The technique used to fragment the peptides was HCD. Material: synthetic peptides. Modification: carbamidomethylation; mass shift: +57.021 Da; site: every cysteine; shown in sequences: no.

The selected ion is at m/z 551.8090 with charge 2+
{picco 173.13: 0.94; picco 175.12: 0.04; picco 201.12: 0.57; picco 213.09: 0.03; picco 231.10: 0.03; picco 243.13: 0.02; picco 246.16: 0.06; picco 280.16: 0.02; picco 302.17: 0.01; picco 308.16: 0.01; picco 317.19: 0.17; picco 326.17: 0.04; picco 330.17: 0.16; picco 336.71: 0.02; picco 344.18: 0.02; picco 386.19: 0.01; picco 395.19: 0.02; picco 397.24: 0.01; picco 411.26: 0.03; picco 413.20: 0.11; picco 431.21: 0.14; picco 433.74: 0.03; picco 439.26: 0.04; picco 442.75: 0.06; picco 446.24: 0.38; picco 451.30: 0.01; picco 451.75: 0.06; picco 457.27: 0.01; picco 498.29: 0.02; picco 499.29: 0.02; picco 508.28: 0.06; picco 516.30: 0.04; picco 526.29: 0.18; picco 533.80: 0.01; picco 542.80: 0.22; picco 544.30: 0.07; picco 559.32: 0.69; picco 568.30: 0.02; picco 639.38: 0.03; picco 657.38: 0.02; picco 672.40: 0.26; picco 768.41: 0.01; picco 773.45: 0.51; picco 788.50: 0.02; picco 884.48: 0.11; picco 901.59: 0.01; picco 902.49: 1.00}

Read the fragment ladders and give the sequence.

The precursor m/z of 551.8090 at charge 2+ translates to a neutral mass of 1101.603 Da.

y ladder, read from the C-terminal end, beginning with water plus a proton (19.018):
y1 175.12: +156.10 = R
y2 246.16: +71.04 = A
y3 317.19: +71.03 = A
y4 446.24: +129.05 = E
y5 559.32: +113.08 = L/I
y6 672.40: +113.08 = L/I
y7 773.45: +101.05 = T
y8 902.49: +129.04 = E
Taking the last y ion from MH+ leaves 200.12 = perhaps L/I + S, or T + V (order unknown)

b ladder, starting at 1.007 for a proton, read from the N-terminus:
b2 201.12: +200.11 = perhaps L/I + S, or T + V (order unknown)
b3 330.17: +129.05 = E
b4 431.21: +101.04 = T
b5 544.30: +113.09 = L/I
b6 657.38: +113.08 = L/I

Together the steps give (200.11 Da)ETLLEAAR, with each open stretch written as its mass. Each L may be isoleucine.

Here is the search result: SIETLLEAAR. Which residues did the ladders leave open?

Gap 200.11 -> SI (200.116)
Calculated mass 1101.603 Da; observed 1101.603 Da.

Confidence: almost certain
Peak identities: 173.13 (a2), 175.12 (y1), 201.12 (b2), 213.09 (internal ET-H2O), 231.10 (internal ET), 243.13 (internal IE), 246.16 (y2), 280.16 (y5²⁺), 302.17 (a3), 317.19 (y3), 326.17 (internal IET-H2O), 330.17 (b3), 336.71 (y6²⁺), 344.18 (internal IET), 413.20 (b4-H2O), 431.21 (b4), 442.75 (y8-H2O²⁺), 446.24 (y4), 451.75 (y8²⁺), 457.27 (internal IETL), 499.29 (y9-H2O²⁺), 516.30 (a5), 526.29 (b5-H2O), 542.80 (precursor-H2O²⁺), 544.30 (b5), 559.32 (y5), 639.38 (b6-H2O), 657.38 (b6), 672.40 (y6), 768.41 (b7-H2O), 773.45 (y7), 884.48 (y8-H2O), 902.49 (y8)